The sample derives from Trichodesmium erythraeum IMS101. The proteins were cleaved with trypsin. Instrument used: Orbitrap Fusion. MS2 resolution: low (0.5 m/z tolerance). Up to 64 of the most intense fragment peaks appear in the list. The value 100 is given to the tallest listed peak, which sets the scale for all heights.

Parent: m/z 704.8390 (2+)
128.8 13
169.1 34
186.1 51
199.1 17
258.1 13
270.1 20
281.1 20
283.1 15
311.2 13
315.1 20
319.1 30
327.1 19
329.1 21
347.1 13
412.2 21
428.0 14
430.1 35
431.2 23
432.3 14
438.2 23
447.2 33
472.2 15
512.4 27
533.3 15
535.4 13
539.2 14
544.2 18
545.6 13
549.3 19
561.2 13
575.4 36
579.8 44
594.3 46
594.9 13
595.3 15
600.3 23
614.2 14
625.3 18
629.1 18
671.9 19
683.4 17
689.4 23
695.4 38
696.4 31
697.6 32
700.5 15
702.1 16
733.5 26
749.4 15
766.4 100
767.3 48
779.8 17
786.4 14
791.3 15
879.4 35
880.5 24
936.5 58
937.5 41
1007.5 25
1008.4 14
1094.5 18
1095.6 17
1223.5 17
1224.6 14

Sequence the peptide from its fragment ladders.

The precursor, m/z 704.8390 with charge state 2+, has neutral mass 1407.663 Da.

The y ions, taken from the C-terminus, build up from water plus a proton (19.018):
y(n) 319.1: +300.1 = a gap, perhaps H + Y, or N + W
y(n) 447.2: +128.1 = K/Q
y(n) 594.3: +147.1 = F
y(n) 695.4: +101.1 = T
y(n) 766.4: +71.0 = A
y(n) 879.4: +113.0 = L/I
y(n) 936.5: +57.1 = G
y(n) 1007.5: +71.0 = A
y(n) 1094.5: +87.0 = S
y(n) 1223.5: +129.0 = E
From the last y ion up to MH+: 185.2 = a gap, perhaps A + N, or G + K/Q

b ladder, starting at 1.007 for a proton, read from the N-terminus:
b2 186.1: +185.1 = a gap, perhaps A + N, or G + K/Q
b3 315.1: +129.0 = E

Combined: [185.1 Da]ESAGLATF(K/Q)[300.1 Da]. These steps give only the mass of each gap. I and L are not distinguished.

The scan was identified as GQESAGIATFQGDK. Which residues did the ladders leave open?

185.1: GQ, 185.080 by calculation
300.1: GDK, 300.143 by calculation
Its calculated mass is 1407.663 Da, and the precursor gives 1407.663.

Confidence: very high, 99%
Marked peaks:
ion	m/z
b2-NH3	169.1
b2	186.1
b3	315.1
y3	319.1
y4	447.2
y5	594.3
b7-H2O	625.3
y6	695.4
y7	766.4
y7+i	767.3
y8	879.4
y8+i	880.5
y9	936.5
y9+i	937.5
y10	1007.5
y10+i	1008.4
y11	1094.5
y12	1223.5
y12+i	1224.6